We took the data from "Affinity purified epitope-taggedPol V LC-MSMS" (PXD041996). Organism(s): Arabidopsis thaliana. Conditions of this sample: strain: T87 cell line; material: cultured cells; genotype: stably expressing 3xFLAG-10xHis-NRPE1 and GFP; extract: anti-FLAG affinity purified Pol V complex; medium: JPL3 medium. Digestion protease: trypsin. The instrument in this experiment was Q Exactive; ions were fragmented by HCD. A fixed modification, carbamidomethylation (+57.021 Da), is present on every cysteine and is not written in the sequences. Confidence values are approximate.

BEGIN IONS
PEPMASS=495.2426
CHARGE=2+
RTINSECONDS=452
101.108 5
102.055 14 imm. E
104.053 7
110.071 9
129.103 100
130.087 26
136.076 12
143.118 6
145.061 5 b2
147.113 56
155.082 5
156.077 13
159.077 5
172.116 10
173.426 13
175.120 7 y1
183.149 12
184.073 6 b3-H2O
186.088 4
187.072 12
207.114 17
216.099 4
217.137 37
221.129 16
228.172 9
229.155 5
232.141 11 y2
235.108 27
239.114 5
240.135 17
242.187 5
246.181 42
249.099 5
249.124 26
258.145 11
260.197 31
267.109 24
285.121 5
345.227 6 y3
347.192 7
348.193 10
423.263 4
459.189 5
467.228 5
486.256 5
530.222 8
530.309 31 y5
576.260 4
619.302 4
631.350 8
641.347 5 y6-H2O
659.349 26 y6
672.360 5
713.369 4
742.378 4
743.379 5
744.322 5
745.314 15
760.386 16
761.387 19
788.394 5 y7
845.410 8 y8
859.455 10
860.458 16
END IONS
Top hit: GSGEEGQLGR
Conf.: 0.90
Mods: none | Mass error: +13.4 ppm | Matched intensity: 15% | Backbone bonds with an ion: 7 of 9 | Precursor neutral mass: 988.471 Da